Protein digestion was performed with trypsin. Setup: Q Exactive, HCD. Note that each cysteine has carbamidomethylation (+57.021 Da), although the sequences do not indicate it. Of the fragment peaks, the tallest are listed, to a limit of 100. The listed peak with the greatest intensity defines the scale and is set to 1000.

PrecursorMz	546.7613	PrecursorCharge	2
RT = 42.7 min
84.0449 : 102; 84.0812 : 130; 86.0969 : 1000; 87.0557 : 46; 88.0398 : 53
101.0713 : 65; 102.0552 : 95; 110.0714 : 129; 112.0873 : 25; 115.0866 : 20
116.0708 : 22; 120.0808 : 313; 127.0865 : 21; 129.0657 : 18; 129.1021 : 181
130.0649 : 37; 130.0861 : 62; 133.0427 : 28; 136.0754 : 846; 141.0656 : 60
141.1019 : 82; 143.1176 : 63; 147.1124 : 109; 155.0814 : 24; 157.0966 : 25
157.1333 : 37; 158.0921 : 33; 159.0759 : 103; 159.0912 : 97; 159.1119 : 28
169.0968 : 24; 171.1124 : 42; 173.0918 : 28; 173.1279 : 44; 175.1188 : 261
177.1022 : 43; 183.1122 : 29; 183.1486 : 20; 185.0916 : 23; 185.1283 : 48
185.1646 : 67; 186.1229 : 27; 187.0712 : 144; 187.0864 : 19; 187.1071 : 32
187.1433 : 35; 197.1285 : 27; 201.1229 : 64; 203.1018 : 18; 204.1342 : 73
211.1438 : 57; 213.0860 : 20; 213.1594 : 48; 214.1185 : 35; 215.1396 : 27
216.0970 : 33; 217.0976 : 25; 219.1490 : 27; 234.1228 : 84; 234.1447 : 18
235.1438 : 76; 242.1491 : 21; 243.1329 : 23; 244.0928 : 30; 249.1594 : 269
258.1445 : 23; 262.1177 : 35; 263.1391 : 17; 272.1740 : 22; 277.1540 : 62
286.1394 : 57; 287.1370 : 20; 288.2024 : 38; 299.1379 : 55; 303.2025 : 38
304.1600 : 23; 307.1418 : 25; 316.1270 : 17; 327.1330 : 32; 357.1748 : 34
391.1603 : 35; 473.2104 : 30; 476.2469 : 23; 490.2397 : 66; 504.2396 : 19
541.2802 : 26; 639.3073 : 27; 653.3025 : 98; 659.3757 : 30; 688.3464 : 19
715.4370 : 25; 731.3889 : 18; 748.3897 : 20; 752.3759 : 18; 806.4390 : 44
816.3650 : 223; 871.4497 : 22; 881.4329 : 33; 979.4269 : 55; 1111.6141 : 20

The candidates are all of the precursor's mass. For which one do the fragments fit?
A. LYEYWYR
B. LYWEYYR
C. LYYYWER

C, that is, LYYYWER. How many b and y ions match? 4 for A, 4 for B and 7 for C.

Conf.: near certain
Fragment assignments:
- Imm-L/I, 86.0969
- Imm-Y, 136.0754
- a2, 249.1594
- y1, 175.1188
- y5, 816.3650
- Imm-E-H2O, 84.0449
- y4, 653.3025
- Imm-W, 159.0912
- Imm-E, 102.0552
- y3, 490.2397
- b2, 277.1540
- int. YY-CO, 299.1379
- y6, 979.4269
- y1-NH3, 158.0921
- int. YY, 327.1330
- y3-NH3, 473.2104
- Imm-R-NH3, 112.0873
- y2, 304.1600
- y2-NH3, 287.1370
- int. WE, 316.1270